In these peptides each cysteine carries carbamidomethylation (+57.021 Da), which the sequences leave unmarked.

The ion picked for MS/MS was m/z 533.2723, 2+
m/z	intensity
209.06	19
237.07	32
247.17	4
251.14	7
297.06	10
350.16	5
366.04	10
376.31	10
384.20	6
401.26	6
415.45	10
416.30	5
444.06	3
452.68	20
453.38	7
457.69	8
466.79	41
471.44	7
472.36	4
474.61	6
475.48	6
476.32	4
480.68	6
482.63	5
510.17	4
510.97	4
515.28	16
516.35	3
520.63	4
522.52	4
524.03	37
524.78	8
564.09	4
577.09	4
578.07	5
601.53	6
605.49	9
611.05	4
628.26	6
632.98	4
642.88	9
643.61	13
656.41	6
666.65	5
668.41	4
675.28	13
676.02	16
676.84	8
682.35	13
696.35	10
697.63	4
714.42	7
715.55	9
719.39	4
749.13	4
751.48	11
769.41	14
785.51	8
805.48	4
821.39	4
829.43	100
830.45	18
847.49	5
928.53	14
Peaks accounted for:
y2 +YD 297.06
y6 682.35
y7 +F 829.43
y7^2+ 415.45
y8 +V 928.53
b2 +HV 237.07
b3 +F 384.20
b6 +GSK 656.41
b7 +L 769.41
b8^2+ +Y 466.79
b3-H2O 366.04
b5-H2O 510.17
b7-H2O 751.48
a2 209.06
parent-H2O^2+ 524.03
y7 isotope 830.45
Likeliest peptide: HVFGSKLYD
Estimated confidence: 99%
Other contenders: -
Molecular formula: C50H72N12O14; Calculated monoisotopic mass: 1064.5291 Da; Error: +0.9 ppm; Cleavages seen: 6 of 8; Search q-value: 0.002; From protein: Cell cycle protein GpsB (gpsB, P0CI74); Organism: Bacillus subtilis

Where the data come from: Sample species: Bacillus subtilis subsp. subtilis str. 168. The sample: strain: 168 trp+; material: cells (intracellular proteins); extract: Arg-C digest; method: LTQ Orbitrap Elite, CID. Precursors were fragmented using CID. The fragment scans are low resolution (about ±0.5 m/z).